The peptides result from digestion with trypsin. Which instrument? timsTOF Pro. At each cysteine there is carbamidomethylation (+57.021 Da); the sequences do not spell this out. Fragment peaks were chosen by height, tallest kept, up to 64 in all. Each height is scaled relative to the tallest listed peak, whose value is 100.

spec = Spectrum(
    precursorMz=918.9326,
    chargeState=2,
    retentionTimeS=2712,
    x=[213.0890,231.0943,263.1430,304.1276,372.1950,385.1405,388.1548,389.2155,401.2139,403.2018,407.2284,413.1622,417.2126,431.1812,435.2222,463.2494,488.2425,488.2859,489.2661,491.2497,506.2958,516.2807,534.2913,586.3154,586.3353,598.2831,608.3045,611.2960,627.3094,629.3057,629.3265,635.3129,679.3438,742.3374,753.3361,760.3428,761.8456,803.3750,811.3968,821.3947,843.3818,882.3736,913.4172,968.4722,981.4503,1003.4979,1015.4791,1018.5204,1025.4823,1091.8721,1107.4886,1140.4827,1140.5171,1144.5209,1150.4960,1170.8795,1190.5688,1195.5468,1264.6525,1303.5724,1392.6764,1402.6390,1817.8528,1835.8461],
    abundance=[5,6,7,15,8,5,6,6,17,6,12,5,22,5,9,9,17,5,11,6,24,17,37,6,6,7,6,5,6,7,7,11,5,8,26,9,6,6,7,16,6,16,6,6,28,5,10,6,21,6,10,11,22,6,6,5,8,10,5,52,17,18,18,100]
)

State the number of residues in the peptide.
Length: 15 residues.

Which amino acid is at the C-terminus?
Arginine (R).

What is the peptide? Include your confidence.
YASLVYN[+0.9840]GFWFSPER - very high

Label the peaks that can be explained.
304.13: b3-H2O
401.21: y3
407.23: a4
417.21: b4-H2O
435.22: b4
488.24: y4
491.25: internal-LVYN[+0.9840]
506.30: a5
516.28: b5-H2O
534.29: b5
635.31: y5
679.34: b6-H2O
803.38: y6-H2O
821.39: y6
1025.48: y8
1140.52: y9
1303.57: y10
1402.64: y11

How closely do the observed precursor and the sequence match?
By calculation the m/z is 918.9332, which means an error of -0.7 ppm.

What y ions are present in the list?
y3, y4, y5, y6, y8, y9, y10 and y11.

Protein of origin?
Argininosuccinate synthase (argG, B8GXL9), residues 315 to 329.

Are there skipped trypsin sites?
None present.